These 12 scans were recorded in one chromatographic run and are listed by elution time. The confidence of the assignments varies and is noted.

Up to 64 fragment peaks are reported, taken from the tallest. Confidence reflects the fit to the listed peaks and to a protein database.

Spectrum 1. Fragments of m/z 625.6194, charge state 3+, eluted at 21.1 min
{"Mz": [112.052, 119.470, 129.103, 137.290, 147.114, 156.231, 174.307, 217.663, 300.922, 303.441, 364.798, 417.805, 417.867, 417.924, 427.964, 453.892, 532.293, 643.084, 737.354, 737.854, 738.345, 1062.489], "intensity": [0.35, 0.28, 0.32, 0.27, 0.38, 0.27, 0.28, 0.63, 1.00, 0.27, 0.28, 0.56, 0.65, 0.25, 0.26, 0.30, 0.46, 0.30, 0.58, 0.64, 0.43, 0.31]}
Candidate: unassigned
Neutral mass: 1873.836 Da

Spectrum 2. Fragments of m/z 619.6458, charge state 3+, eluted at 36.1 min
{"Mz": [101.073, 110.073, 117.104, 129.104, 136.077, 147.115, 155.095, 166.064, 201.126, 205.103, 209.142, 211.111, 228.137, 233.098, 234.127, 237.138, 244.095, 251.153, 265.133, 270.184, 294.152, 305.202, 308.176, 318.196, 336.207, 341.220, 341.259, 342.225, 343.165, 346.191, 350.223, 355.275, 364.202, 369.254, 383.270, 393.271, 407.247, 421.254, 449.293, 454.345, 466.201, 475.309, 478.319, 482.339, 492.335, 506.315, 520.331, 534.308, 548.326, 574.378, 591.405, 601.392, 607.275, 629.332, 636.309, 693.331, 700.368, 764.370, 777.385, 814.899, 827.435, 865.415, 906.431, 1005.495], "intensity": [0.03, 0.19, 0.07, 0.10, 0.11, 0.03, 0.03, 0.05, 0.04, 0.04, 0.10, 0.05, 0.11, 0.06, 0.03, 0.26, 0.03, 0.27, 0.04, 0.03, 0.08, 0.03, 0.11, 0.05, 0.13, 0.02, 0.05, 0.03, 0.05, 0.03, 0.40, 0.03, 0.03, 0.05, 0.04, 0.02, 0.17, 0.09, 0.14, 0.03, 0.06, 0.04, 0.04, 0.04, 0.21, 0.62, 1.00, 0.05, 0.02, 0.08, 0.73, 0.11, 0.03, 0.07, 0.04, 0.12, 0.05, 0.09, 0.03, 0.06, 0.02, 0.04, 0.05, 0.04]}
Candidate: unidentified
Neutral mass: 1855.916 Da

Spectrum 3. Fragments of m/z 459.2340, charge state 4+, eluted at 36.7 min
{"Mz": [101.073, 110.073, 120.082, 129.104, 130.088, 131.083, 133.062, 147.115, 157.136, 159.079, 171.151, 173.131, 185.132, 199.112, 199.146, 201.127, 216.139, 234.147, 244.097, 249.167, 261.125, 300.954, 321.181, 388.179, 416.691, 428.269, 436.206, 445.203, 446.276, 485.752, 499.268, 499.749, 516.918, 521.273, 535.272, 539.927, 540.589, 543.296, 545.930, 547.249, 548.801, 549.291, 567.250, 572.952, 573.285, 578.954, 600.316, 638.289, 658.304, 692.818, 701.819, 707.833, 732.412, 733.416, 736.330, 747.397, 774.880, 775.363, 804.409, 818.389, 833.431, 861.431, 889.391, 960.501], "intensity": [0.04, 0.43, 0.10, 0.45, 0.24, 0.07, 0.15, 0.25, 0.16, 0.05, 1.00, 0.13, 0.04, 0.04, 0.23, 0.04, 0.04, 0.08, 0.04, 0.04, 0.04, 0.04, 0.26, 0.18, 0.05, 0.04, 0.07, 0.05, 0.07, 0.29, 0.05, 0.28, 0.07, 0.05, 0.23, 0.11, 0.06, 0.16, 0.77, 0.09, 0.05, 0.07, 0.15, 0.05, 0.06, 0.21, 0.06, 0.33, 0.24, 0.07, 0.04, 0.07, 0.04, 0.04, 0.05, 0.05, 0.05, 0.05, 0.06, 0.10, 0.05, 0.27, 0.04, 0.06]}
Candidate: none found
Neutral mass: 1832.907 Da

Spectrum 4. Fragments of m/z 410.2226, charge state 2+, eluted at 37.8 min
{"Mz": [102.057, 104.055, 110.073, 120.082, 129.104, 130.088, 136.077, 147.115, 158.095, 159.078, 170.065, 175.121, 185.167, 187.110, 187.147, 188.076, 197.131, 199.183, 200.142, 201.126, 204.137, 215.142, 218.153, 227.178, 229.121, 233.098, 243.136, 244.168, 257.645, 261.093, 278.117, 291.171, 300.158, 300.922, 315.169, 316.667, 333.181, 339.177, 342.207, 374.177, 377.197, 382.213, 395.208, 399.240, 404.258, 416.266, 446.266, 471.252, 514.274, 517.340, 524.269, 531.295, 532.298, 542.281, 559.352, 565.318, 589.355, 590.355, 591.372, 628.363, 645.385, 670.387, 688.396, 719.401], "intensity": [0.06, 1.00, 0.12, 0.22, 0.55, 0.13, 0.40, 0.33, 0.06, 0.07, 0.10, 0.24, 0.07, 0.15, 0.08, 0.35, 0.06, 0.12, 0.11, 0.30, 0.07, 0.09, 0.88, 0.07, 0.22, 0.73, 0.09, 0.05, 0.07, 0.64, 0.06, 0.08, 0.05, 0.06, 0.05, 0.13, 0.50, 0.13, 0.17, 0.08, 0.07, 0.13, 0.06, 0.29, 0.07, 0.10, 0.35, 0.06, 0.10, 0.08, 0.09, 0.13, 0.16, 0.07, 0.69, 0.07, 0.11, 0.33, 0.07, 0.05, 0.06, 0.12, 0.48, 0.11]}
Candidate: MEIIDAK, strong
Matched intensity: 63%; Backbone bonds with an ion: 6 of 6; Neutral mass: 818.431 Da; Order not shown by the fragments: none
Peak labels: 147.115 = y1, 218.153 = y2, 333.181 = y3, 446.266 = y4, 559.352 = y5, 688.396 = y6, 261.093 = b2, 374.177 = b3, 129.104 = y1-18, 130.088 = y1-17, 200.142 = y2-18, 201.126 = y2-17, 315.169 = y3-18, 670.387 = y6-18, 233.098 = a2, 199.183 = int. II-28, 215.142 = int. EI-28, 227.178 = int. II, 229.121 = int. ID, 243.136 = int. EI, 300.158 = int. IDA, 342.207 = int. IID, 471.252 = int. EIID, 102.057 = imm E, 104.055 = imm M

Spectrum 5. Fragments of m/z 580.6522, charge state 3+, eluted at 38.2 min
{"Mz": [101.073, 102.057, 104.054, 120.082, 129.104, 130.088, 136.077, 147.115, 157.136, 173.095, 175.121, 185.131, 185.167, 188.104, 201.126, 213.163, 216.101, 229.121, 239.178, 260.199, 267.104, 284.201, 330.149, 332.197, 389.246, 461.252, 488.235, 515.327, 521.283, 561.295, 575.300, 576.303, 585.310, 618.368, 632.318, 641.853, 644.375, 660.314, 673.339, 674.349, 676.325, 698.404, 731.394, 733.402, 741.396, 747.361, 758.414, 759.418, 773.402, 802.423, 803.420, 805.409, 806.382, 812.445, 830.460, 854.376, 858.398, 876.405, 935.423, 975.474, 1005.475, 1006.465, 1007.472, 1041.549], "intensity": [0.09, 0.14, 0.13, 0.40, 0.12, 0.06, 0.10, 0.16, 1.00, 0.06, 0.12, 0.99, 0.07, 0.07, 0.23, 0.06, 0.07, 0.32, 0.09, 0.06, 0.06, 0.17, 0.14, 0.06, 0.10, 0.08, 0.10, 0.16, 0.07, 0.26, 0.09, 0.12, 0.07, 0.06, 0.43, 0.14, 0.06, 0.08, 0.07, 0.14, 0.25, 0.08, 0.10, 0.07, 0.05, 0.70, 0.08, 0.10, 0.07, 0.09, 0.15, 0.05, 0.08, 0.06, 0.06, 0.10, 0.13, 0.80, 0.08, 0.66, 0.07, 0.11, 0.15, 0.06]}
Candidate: no confident match
Neutral mass: 1738.935 Da

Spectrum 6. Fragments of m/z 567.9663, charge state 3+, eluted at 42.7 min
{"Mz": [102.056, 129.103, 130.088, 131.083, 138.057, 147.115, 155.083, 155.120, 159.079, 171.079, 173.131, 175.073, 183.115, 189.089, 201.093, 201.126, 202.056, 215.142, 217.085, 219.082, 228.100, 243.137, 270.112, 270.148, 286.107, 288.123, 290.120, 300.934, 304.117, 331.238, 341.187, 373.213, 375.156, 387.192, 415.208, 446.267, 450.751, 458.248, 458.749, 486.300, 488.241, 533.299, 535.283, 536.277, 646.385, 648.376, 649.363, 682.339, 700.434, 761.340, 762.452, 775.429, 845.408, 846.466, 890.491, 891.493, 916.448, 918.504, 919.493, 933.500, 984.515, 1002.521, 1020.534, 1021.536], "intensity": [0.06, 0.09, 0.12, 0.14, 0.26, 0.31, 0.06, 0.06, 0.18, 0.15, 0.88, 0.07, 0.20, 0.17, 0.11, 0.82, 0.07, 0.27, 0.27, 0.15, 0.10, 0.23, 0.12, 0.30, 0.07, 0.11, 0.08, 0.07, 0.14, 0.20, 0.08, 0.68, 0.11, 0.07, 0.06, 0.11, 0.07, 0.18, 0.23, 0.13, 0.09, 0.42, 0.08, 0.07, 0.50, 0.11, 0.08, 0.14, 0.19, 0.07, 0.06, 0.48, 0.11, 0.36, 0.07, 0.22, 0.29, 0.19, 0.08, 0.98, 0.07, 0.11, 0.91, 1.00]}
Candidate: no reliable match
Neutral mass: 1700.877 Da

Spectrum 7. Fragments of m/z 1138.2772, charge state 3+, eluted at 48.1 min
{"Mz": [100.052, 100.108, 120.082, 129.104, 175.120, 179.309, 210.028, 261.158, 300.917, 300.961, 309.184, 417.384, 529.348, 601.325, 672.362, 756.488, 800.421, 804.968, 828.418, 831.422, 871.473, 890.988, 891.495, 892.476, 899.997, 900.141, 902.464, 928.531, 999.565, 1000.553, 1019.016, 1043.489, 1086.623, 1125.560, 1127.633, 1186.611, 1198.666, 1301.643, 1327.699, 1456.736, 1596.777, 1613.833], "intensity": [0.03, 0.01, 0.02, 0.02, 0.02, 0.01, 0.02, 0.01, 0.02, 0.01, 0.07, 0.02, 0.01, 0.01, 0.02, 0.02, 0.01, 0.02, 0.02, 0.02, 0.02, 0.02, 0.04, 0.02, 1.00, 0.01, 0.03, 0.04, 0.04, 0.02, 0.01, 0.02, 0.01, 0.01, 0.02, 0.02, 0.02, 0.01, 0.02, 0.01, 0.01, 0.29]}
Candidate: no confident match
Neutral mass: 3411.810 Da

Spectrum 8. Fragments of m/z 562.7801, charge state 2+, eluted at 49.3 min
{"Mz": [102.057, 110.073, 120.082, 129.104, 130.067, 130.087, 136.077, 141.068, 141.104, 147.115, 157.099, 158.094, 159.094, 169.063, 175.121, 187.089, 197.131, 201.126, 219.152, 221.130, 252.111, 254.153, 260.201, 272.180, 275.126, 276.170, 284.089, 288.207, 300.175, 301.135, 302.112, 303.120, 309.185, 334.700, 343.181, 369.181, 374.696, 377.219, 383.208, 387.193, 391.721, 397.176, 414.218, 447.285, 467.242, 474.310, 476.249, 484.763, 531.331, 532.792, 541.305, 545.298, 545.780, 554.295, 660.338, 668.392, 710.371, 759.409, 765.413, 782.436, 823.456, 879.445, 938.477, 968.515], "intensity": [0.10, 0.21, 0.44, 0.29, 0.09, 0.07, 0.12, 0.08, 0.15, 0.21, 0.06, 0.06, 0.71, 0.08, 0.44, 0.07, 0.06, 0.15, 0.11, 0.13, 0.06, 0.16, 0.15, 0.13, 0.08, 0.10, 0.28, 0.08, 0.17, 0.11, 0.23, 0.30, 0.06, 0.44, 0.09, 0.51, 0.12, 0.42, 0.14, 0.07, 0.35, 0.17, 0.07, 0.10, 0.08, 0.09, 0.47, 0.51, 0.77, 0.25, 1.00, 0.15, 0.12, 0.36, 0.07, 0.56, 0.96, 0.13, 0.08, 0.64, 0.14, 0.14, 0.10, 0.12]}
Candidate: EGDIFWTTR, strong
Matched intensity: 27%; Backbone bonds with an ion: 6 of 8; Neutral mass: 1123.546 Da; Order not shown by the fragments: E1-G2, F5-W6
Peak labels: 175.121 = y1, 276.170 = y2, 377.219 = y3, 710.371 = y5, 823.456 = y6, 938.477 = y7, 158.094 = y1-17, 169.063 = b2-18, 284.089 = b3-18, 397.176 = b4-18, 102.057 = a1, 120.082 = imm F, 159.094 = imm W

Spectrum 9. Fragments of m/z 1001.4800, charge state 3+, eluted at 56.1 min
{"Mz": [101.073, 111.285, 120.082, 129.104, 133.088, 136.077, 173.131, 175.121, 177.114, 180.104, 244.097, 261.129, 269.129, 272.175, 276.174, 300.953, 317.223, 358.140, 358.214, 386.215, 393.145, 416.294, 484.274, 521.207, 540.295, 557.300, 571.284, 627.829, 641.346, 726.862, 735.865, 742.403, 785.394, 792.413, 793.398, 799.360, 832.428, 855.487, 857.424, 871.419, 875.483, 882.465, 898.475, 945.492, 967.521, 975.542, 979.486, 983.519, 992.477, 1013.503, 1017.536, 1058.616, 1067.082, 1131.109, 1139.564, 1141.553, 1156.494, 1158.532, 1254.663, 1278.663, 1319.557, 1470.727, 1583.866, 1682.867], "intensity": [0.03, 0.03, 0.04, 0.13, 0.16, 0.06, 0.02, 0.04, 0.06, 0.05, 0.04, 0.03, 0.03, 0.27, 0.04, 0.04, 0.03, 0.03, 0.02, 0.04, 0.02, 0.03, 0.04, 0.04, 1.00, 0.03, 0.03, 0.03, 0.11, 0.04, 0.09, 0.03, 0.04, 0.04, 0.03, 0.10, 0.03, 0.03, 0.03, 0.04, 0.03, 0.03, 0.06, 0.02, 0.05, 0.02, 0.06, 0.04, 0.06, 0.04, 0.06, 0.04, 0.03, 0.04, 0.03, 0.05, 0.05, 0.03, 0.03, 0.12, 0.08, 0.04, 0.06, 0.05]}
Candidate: unidentified
Neutral mass: 3001.418 Da

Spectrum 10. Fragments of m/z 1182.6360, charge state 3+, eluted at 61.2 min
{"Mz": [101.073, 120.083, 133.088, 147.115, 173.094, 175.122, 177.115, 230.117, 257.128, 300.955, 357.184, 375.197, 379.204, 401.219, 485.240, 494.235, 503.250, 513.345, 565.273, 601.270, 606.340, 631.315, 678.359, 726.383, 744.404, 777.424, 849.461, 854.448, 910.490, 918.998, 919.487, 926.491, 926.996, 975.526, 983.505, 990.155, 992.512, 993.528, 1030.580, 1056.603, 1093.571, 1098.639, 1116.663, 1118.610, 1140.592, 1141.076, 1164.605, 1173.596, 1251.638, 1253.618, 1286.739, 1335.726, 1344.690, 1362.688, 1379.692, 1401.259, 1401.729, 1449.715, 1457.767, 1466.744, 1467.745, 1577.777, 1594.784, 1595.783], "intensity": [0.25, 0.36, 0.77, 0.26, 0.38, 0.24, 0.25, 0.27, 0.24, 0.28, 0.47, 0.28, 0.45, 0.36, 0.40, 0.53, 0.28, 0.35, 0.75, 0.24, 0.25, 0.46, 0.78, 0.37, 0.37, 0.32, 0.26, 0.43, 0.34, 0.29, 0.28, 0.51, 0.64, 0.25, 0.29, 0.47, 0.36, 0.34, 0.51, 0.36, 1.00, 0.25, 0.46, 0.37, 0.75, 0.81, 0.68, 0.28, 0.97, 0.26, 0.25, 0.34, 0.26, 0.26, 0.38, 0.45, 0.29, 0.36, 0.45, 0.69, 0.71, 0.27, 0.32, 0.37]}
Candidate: unassigned
Neutral mass: 3544.886 Da

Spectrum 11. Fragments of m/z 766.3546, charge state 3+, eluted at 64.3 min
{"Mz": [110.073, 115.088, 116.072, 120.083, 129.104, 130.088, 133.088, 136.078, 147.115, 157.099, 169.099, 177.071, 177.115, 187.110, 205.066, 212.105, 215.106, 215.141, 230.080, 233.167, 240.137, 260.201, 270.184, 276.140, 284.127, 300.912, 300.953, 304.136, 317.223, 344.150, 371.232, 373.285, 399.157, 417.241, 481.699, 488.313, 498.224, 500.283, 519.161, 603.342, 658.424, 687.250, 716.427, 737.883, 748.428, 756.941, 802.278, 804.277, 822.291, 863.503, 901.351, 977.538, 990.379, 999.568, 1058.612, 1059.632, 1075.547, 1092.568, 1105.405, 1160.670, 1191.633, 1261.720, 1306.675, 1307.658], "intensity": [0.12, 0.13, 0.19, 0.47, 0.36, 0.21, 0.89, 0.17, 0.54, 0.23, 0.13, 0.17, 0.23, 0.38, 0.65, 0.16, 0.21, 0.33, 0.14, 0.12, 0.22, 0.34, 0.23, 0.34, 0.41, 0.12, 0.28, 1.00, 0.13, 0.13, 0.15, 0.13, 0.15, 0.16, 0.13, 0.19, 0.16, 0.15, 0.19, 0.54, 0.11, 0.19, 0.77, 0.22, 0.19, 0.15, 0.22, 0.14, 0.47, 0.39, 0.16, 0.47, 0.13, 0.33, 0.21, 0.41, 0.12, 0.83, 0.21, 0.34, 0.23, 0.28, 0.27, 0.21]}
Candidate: none found
Neutral mass: 2296.042 Da

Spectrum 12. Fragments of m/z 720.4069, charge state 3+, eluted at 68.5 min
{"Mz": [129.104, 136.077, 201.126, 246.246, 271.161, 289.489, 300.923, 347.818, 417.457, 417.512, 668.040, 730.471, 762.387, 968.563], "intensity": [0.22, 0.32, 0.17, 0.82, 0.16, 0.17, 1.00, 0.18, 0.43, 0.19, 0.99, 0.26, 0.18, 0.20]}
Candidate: no reliable match
Neutral mass: 2158.199 Da

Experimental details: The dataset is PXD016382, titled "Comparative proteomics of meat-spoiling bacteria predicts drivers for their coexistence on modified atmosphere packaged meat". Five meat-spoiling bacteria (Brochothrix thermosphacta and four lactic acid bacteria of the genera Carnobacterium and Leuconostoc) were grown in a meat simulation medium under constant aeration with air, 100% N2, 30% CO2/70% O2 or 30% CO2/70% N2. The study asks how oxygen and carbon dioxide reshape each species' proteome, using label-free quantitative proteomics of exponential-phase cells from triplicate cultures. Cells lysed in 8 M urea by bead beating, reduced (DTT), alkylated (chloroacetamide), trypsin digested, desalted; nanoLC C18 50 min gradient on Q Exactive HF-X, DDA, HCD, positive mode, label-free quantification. Protein digestion was performed with trypsin. Instrument used: Q Exactive HF-X. Fragmentation used: HCD.